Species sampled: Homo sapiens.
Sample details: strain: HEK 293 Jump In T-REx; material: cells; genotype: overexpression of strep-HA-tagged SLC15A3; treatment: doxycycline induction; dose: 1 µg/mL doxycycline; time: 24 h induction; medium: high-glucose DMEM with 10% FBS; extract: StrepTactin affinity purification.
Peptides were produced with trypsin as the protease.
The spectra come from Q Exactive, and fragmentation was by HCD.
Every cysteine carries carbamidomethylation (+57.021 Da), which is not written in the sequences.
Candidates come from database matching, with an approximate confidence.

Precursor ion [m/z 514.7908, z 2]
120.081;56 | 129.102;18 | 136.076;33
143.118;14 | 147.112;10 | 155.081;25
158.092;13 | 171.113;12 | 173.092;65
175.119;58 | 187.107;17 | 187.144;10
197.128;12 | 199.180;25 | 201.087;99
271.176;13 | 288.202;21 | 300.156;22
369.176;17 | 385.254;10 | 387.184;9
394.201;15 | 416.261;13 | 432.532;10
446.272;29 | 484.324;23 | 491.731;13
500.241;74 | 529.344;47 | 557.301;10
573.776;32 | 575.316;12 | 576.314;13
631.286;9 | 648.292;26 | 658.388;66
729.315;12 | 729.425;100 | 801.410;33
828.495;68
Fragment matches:
y6 729.425
b2 201.087
y7 828.495
y5 658.388
a2 173.092
y1 175.119
y4 529.344
b3 300.156
y2 288.202
internal-VA-CO 143.118
y3 416.261
y1-NH3 158.092
y2-NH3 271.176
internal-VA 171.113
Suggested sequence: AEVAELQLR (0.99)
Mods: none; Chemical formula: C44H77N13O15; Theoretical neutral mass: 1027.5662 Da; Precursor error: +0.8 ppm; Matched intensity: 52%; Bonds covered: 7 of 8; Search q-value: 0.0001; From protein: Dermatan-sulfate epimerase (DSE, Q9UL01); Position in protein: 51-59; Species: Homo sapiens; Observed mass: 1027.567 Da; Order not fixed by the main ion series: A1-E2